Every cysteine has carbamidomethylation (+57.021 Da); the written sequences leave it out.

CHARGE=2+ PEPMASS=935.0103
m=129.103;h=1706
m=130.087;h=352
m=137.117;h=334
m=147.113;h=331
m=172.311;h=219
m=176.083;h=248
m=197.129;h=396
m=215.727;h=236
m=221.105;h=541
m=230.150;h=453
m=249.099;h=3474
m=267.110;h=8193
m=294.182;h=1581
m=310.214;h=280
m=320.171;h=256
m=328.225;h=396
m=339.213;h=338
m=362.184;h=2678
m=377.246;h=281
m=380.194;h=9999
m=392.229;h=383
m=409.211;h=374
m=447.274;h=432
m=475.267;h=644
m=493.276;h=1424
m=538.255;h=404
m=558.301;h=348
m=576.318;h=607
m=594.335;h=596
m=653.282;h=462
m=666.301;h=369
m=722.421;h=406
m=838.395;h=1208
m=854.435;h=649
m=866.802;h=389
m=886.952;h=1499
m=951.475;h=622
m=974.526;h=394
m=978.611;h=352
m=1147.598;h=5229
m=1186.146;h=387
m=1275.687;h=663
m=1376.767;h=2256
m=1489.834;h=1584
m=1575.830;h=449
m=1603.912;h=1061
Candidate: EHLITKPVLGKDEDFK (confidence 99%)
PTMs: none
Elemental formula: C85H137N21O26
Theoretical neutral mass: 1868.0044 Da
Precursor error: +0.9 ppm
Protein: Bifunctional glutamate/proline--tRNA ligase (EPRS1, P07814)
Location: 627-642
Observed mass: 1868.006 Da
Residues whose order the peaks leave open: E1-H2, P7-V8, G10-K11
Ion assignments: 129.103 is y1-H2O, 130.087 is y1-NH3, 147.113 is y1, 197.129 is PV internal, 230.150 is TK internal, 249.099 is b2-H2O, 267.110 is b2, 294.182 is y2, 310.214 is PVL internal, 328.225 is LIT internal, 362.184 is b3-H2O, 380.194 is b3, 409.211 is y3, 475.267 is b4-H2O, 493.276 is b4, 538.255 is y4, 576.318 is b5-H2O, 594.335 is b5, 653.282 is y5, 722.421 is b6, 838.395 is y7, 951.475 is y8, 1147.598 is y10, 1275.687 is y11, 1376.767 is y12, 1489.834 is y13, 1575.830 is b14

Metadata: Sample: Homo sapiens. Sample conditions: material: cultured colon cancer cells; method: Q Exactive LC-MS/MS. Precursors were fragmented using HCD.